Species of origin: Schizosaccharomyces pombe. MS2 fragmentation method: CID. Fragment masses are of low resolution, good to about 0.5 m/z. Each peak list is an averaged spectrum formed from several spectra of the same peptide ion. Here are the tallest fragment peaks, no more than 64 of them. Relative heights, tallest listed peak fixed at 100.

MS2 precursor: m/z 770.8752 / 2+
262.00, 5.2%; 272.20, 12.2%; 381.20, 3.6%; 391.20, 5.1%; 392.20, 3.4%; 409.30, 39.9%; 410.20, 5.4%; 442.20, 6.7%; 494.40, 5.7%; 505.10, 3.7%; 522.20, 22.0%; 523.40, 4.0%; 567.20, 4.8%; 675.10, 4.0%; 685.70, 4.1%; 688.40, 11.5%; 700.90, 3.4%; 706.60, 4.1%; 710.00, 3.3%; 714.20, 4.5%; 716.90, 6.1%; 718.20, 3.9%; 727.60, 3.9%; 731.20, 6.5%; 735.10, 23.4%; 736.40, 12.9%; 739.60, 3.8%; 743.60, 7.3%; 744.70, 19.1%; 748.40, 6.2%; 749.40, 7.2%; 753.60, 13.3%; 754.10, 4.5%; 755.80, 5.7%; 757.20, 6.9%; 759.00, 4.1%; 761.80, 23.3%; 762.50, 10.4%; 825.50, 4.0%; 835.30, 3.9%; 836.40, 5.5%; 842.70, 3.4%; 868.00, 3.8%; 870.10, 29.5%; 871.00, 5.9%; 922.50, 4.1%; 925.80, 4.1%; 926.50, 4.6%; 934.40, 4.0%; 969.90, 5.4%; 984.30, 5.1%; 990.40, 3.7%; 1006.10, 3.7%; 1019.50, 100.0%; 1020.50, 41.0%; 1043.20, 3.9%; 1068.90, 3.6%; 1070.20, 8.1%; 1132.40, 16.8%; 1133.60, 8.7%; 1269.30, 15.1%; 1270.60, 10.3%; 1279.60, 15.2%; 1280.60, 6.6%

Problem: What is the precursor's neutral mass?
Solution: The m/z less the proton mass (1.00728), all multiplied by 2, is 1539.736 Da.

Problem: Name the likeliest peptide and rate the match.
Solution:
1. NFFLPSFSVDDPR (99%)

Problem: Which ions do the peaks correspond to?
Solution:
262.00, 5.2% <b2>; 272.20, 12.2% <y2>; 381.20, 3.6% <a3>; 391.20, 5.1% <b3-H2O>; 392.20, 3.4% <unassigned>; 409.30, 39.9% <b3>; 410.20, 5.4% <b3+i>; 442.20, 6.7% <unassigned>; 494.40, 5.7% <a4>; 505.10, 3.7% <b4-NH3>; 522.20, 22.0% <b4>; 523.40, 4.0% <unassigned>; 567.20, 4.8% <unassigned>; 675.10, 4.0% <unassigned>; 685.70, 4.1% <unassigned>; 688.40, 11.5% <y6>; 700.90, 3.4% <unassigned>; 706.60, 4.1% <unassigned>; 710.00, 3.3% <unassigned>; 714.20, 4.5% <unassigned>; 716.90, 6.1% <unassigned>; 718.20, 3.9% <unassigned>; 727.60, 3.9% <unassigned>; 731.20, 6.5% <unassigned>; 735.10, 23.4% <unassigned>; 736.40, 12.9% <unassigned>; 739.60, 3.8% <unassigned>; 743.60, 7.3% <unassigned>; 744.70, 19.1% <unassigned>; 748.40, 6.2% <unassigned>; 749.40, 7.2% <unassigned>; 753.60, 13.3% <unassigned>; 754.10, 4.5% <unassigned>; 755.80, 5.7% <unassigned>; 757.20, 6.9% <unassigned>; 759.00, 4.1% <unassigned>; 761.80, 23.3% <precursor-H2O^2>; 762.50, 10.4% <unassigned>; 825.50, 4.0% <unassigned>; 835.30, 3.9% <unassigned>; 836.40, 5.5% <b7-NH3>; 842.70, 3.4% <unassigned>; 868.00, 3.8% <unassigned>; 870.10, 29.5% <unassigned>; 871.00, 5.9% <unassigned>; 922.50, 4.1% <unassigned>; 925.80, 4.1% <unassigned>; 926.50, 4.6% <unassigned>; 934.40, 4.0% <unassigned>; 969.90, 5.4% <unassigned>; 984.30, 5.1% <unassigned>; 990.40, 3.7% <unassigned>; 1006.10, 3.7% <unassigned>; 1019.50, 100.0% <y9>; 1020.50, 41.0% <y9+i>; 1043.20, 3.9% <unassigned>; 1068.90, 3.6% <unassigned>; 1070.20, 8.1% <unassigned>; 1132.40, 16.8% <y10>; 1133.60, 8.7% <y10+i>; 1269.30, 15.1% <unassigned>; 1270.60, 10.3% <unassigned>; 1279.60, 15.2% <y11>; 1280.60, 6.6% <y11+i>

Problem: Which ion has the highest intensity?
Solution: At m/z 1019.50 the ion is y9, which denotes the last 9 residues (PSFSVDDPR), charge 1+.

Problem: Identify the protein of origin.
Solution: Glutamyl-tRNA(Gln) amidotransferase subunit A, mitochondrial (SPBC646.03, O94509), residues 381 to 393.

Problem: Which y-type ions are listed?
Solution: y2, y6, y9, y10 and y11.